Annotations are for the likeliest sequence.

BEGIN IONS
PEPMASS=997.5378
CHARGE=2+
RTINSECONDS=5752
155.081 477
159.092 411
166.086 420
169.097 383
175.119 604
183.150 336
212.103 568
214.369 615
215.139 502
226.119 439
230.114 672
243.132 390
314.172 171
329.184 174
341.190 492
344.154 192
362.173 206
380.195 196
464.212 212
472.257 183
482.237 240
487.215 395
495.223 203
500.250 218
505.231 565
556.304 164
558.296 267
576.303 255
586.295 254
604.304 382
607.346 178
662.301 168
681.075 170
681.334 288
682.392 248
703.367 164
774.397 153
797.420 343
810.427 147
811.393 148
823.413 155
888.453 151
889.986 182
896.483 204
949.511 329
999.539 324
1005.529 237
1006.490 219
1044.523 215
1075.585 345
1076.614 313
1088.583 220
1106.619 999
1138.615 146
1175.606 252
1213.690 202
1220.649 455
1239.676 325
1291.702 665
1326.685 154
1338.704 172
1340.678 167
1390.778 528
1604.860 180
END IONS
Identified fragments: 341.190 (y3) | 682.392 (y6) | 797.420 (y7) | 896.483 (y8) | 1106.619 (y10) | 1220.649 (y11) | 1291.702 (y12) | 1390.778 (y13) | 1604.860 (y15) | 243.132 (b2) | 505.231 (b4) | 604.304 (b5) | 703.367 (b6) | 774.397 (b7) | 888.453 (b8) | 487.215 (b4-H2O) | 586.295 (b5-H2O) | 215.139 (a2) | 576.303 (a5) | 314.172 (int. DVV) | 362.173 (int. FDV)
Proposed peptide: ELFDVVANPLVDDLIHGK
Probability: 99%
Modifications: none | Elemental formula: C91H144N22O28 | Theoretical neutral mass: 1993.0520 Da | Precursor error: +4.5 ppm | Explained intensity: 39% | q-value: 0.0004 | From protein: Kinesin-like protein KIF23 (Kif23, E9Q5G3) | Taxon: Mus musculus | Precursor neutral mass: 1993.061 Da

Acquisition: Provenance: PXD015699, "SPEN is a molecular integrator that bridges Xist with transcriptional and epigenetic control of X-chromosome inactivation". Organism: Mus musculus. Digestion of the proteins employed trypsin. Instrument: Q Exactive HF-X (fragmentation by HCD).